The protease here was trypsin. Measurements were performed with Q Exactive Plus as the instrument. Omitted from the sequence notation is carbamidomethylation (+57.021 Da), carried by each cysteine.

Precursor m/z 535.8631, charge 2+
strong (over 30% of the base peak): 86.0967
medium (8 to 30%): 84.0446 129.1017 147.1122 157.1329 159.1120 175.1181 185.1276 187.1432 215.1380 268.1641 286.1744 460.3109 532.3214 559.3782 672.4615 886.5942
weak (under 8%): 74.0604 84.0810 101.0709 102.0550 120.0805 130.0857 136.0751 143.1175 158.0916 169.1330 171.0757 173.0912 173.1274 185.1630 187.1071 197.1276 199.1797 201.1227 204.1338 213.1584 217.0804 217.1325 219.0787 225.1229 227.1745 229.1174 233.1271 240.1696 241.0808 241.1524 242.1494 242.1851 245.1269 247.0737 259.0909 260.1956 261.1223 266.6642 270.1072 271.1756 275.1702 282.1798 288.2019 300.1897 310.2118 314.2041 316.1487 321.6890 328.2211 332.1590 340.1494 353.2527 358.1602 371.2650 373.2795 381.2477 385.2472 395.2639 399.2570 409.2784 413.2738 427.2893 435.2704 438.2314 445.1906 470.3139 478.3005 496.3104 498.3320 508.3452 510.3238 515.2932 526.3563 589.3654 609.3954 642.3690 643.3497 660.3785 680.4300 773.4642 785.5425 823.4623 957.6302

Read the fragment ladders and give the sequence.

Precursor: m/z 535.8631; charge: 2+; neutral mass: 1069.712 Da.

y fragments, read from the C-terminus, starting with one water and one proton (19.018):
y1 147.1122: +128.0944 = K
y2 260.1956: +113.0834 = L/I
y3 373.2795: +113.0839 = L/I
y4 460.3109: +87.0314 = S
y5 559.3782: +99.0673 = V
y6 672.4615: +113.0833 = L/I
y7 785.5425: +113.0810 = L/I
y8 886.5942: +101.0517 = T
y9 957.6302: +71.0360 = A
Remainder from the last y ion to MH+: 113.09 = L/I

We read the b series from the N-terminus, starting from a proton (1.007):
b2 185.1276: +184.1203 = possibly A + L/I (order not shown)
b3 286.1744: +101.0468 = T
b4 399.2570: +113.0826 = L/I

Match: LATIIVSLLK, calculated mass 1069.711 Da. The ladders do not distinguish L from I.

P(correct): 99%
Peaks accounted for: 147.1122 y1; 260.1956 y2; 373.2795 y3; 460.3109 y4; 559.3782 y5; 672.4615 y6; 785.5425 y7; 886.5942 y8; 957.6302 y9; 185.1276 b2; 286.1744 b3; 399.2570 b4; 129.1017 y1-18; 130.0857 y1-17; 242.1851 y2-18; 328.2211 y6-17(2+); 470.3139 y9-18(2+); 268.1641 b3-18; 381.2477 b4-18; 680.4300 b7-18; 157.1329 a2; 371.2650 a4; 159.1120 internal-VS-28; 173.0912 internal-AT; 173.1274 internal-SL-28; 185.1630 internal-IV-28; 187.1071 internal-VS; 187.1432 internal-TI-28; 197.1276 internal-TI-18; 199.1797 internal-II-28; 201.1227 internal-SL; 213.1584 internal-IV; 215.1380 internal-TI; 227.1745 internal-II; 282.1798 internal-IVS-18; 300.1897 internal-IVS; 314.2041 internal-SLL; 413.2738 internal-IIVS; 427.2893 internal-TIIV; 74.0604 imm T; 84.0810 imm K-17; 86.0967 imm L/I